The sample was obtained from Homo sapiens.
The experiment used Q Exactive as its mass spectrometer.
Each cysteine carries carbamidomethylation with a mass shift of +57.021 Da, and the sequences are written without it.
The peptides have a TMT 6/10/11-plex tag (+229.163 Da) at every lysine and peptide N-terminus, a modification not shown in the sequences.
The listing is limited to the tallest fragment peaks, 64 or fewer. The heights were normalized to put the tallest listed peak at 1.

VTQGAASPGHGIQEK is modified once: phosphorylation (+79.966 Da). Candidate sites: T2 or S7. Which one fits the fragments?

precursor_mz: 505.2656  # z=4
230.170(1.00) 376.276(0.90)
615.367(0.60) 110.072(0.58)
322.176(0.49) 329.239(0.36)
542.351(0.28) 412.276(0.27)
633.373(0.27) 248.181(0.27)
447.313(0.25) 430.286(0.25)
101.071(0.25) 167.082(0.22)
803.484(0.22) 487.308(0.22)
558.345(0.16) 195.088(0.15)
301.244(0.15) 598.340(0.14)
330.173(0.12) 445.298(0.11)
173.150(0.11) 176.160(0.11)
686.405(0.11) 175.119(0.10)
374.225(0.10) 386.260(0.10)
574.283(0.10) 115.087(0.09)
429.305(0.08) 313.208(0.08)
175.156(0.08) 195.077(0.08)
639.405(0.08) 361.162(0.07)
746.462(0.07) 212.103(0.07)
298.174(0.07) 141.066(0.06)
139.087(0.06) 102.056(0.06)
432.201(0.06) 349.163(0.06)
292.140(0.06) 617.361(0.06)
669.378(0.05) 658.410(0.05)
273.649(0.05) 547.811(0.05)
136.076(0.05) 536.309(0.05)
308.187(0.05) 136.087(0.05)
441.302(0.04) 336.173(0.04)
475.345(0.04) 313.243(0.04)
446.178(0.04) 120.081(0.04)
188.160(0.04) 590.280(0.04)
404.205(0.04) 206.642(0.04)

b2 at 430.286, b3 at 558.345 and b5 at 686.405 can be matched with the modification on S7, but not with it on T2. Position of the modification: S7. Written out: VTQGAAS[Phospho]PGHGIQEK.

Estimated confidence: 99%
Annotated peaks: {"intact tag": 230.170, "y1": 376.276, "b4": 615.367, "imm(H)": 110.072, "b1": 329.239, "b2-H2O": 412.276, "y3": 633.373, "b2": 430.286, "imm(Q)": 101.071, "y5": 803.484, "y2-H2O": 487.308, "b3": 558.345, "internal-GH": 195.088, "a1": 301.244, "b4-NH3": 598.340, "b5": 686.405, "y4": 746.462, "imm(E)": 102.056, "internal-PGHG": 349.163, "internal-PGH": 292.140, "b5-NH3": 669.378, "a5": 658.410, "y8++": 547.811, "y3-H2O++": 308.187}